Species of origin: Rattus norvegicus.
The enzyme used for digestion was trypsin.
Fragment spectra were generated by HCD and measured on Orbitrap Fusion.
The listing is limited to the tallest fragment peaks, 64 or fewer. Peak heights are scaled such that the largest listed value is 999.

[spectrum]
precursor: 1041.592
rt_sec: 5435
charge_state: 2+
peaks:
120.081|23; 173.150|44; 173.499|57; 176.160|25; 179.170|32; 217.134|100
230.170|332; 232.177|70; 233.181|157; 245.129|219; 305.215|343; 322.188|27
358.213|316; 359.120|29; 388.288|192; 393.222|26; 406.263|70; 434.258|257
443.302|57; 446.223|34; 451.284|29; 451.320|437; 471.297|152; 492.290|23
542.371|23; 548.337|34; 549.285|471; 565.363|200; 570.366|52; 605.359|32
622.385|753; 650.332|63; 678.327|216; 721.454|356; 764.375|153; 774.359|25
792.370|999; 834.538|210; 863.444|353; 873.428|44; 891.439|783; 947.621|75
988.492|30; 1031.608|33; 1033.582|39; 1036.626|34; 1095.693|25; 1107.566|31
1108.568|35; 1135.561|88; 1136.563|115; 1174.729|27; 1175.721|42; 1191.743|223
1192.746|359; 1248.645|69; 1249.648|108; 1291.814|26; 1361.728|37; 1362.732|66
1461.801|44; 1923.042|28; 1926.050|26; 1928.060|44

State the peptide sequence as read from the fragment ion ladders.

Since the precursor at m/z 1041.592 has charge 2+, its neutral mass is 2081.169 Da.

y series | from C-terminus | start H2O + H+ (19.018):
y1 451.320: +432.302 = K(+304.21)
y2 565.363: +114.043 = N
y3 622.385: +57.022 = G
y4 721.454: +99.069 = V
y5 834.538: +113.084 = L/I
y6 947.621: +113.083 = L/I
y8 1191.743: +244.122 = maybe F + P, or L/I + M; order not shown
Remaining mass between the last y ion and MH+: 890.43 = an open gap

b series read N-terminus first; origin at a proton (1.007):
b1 434.258: +433.251 = E with the terminal +304.21
b2 549.285: +115.027 = D
b3 678.327: +129.042 = E
b4 792.370: +114.043 = N
b5 891.439: +99.069 = V
b6 988.492: +97.053 = P
b7 1135.561: +147.069 = F
b8 1248.645: +113.084 = L/I
b9 1361.728: +113.083 = L/I

Match = [+304.2071]-EDENVPFLLVGNK[+304.2071], mass (calc.) = 2081.165 Da. The mass differences alone cannot distinguish L from I.

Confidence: confident
Ions assigned: 120.08 [F immonium]; 217.13 [internal PF-CO]; 245.13 [internal PF]; 305.22 [intact tag]; 358.21 [internal PFL]; 359.12 [internal DEN]; 406.26 [a1]; 434.26 [b1]; 451.32 [y1]; 471.30 [internal PFLL]; 548.34 [y2-NH3]; 549.29 [b2]; 565.36 [y2]; 570.37 [internal PFLLV]; 605.36 [y3-NH3]; 622.39 [y3]; 650.33 [a3]; 678.33 [b3]; 721.45 [y4]; 764.38 [a4]; 774.36 [b4-H2O]; 792.37 [b4]; 834.54 [y5]; 863.44 [a5]; 873.43 [b5-H2O]; 891.44 [b5]; 947.62 [y6]; 988.49 [b6]; 1107.57 [a7]; 1108.57 [a7 13C]; 1135.56 [b7]; 1136.56 [b7 13C]; 1191.74 [y8]; 1248.65 [b8]; 1361.73 [b9]